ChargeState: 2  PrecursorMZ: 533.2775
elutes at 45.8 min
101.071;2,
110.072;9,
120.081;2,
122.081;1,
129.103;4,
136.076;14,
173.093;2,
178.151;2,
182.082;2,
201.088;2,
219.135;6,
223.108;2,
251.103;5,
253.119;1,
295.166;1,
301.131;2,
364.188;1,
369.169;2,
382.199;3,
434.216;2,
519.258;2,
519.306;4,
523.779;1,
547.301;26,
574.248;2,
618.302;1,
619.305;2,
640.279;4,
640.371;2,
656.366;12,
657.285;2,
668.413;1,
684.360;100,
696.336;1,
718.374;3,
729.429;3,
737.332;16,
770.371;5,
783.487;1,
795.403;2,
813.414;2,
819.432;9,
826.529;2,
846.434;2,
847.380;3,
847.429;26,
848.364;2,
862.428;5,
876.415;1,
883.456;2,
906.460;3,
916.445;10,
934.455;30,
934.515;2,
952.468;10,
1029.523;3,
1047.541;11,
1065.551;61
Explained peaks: immonium H 110.072; immonium Y 136.076; y2 219.135; int YS-CO 223.108; int YS 251.103; int HY 301.131; y3-H2O 364.188; y3 382.199; b3 434.216; y4 519.258; a4 519.306; b4 547.301; a5 656.366; b5 684.360; y6 795.403; a6 819.432; b6 847.429; a7 906.460; b7-H2O 916.445; b7 934.455; precursor 1065.551
Best hit: RNYLHYSL - 0.99
Modifications: none | Molecular formula: C49H72N14O13 | Precursor mass error: +0.1 ppm | Bond coverage: 6 of 7 | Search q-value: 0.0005 | Protein: 26S proteasome non-ATPase regulatory subunit 3 (PSMD3, O43242) | Location: 256-263 | Order not fixed by the main ion series: R1-N2

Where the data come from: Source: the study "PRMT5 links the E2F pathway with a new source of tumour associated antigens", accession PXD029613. The specimen is from Homo sapiens. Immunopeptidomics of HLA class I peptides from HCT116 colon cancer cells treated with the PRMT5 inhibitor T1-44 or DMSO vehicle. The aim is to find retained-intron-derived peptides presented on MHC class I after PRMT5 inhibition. Proteolytic digestion was not part of the sample preparation. Data acquired on Orbitrap Fusion Lumos.